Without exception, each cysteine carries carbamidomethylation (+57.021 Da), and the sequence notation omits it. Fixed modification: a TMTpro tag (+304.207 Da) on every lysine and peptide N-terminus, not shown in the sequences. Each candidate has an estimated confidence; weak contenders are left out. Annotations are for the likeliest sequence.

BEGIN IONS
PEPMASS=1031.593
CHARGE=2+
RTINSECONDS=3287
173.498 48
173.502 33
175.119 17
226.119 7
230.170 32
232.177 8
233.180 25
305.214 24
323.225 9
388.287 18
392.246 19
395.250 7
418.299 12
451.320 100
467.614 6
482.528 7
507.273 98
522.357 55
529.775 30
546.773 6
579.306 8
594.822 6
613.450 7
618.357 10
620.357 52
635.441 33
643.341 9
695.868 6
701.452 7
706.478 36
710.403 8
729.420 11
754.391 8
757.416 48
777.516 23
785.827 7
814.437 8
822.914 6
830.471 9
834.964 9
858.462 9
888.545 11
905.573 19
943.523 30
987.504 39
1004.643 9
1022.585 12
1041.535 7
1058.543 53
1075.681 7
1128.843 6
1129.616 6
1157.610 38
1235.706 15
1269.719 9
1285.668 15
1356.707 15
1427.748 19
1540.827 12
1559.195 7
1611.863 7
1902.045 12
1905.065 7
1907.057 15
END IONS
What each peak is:
y1: 451.32
y2: 522.36
y3: 635.44
y4: 706.48
y5: 777.52
y6: 905.57
y7: 1004.64
y8: 1075.68
b1: 392.25
b2: 507.27
b3: 620.36
b4: 757.42
b5: 858.46
b6: 987.50
b7: 1058.54
b7(2+): 529.78
b8: 1157.61
b8(2+): 579.31
b9: 1285.67
b9(2+): 643.34
b10: 1356.71
b11: 1427.75
b12: 1540.83
b13: 1611.86
y6-NH3: 888.55
a4: 729.42
a5: 830.47
a8: 1129.62
precursor-H2O(2+): 1022.59
whole tag: 305.21
Best match: SDIHTEAVQAALAK (confidence 99%)
Formula: C78[13C]14H154N20[15N]4O28; Bonds covered: 13 of 13; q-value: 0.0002; Source protein: Disco-interacting protein 2 homolog B (Dip2b, A0ABK0M0J6); Position in protein: 99-112; Species: Rattus norvegicus; Neutral mass: 2061.171 Da; Order not shown by the fragments: none

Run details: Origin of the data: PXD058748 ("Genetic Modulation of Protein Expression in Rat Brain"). The analysed material came from Rattus norvegicus. Sample details: material: whole brain. The digesting enzyme was trypsin. Spectra were acquired by HCD fragmentation; the instrument was Orbitrap Fusion.